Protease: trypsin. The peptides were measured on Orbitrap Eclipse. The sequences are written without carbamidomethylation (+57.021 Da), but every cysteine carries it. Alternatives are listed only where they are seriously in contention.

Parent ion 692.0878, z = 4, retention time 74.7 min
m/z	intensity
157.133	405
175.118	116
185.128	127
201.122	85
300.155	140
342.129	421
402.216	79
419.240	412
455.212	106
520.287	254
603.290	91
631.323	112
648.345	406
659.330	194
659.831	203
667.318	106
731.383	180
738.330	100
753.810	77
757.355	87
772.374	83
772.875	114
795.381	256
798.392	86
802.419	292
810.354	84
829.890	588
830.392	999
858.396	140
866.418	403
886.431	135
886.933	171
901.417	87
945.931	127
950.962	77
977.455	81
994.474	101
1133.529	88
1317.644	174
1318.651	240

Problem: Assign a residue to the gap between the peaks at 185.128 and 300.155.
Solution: They sit 115.027 apart, and that matches aspartate (D) (residue mass 115.027).

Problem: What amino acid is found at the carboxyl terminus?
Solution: R (arginine).

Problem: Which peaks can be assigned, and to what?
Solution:
ion	m/z
y1	175.118
y3	419.240
y4	520.287
y5	648.345
y6	795.381
y7	866.418
y8	994.474
y18++	1133.529
b2	185.128
b3	300.155
b11	1317.644
b11++	659.330
b13++	772.374
b14++	829.890
b15++	886.431
y3-NH3	402.216
y5-NH3	631.323
y6-CH4SO	731.383
y7-CH4SO	802.419
y8-NH3	977.455
y10-NH3++	603.290
y11-H2O++	667.318
y13-NH3++	772.875
a2	157.133
internal-LS	201.122
internal-PED	342.129
internal-LPED	455.212
b11++ M+1	659.831
b14++ M+1	830.392
b15++ M+1	886.933
b11 M+1	1318.651

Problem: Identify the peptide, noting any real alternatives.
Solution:
1. AIDLSM[Oxidation]KHEYLPEDLQAM[Oxidation]QTPFR 99%

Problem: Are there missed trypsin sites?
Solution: Missed cleavages: 1; C-terminal to K7.

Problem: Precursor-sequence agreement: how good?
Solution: Theory gives m/z 692.0873; the error is then +0.7 ppm.

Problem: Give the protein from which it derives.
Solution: Cytochrome b-c1 complex subunit 7 (KIW84_060807, A0A9D4W0N2, Pisum sativum), residues 69 to 91.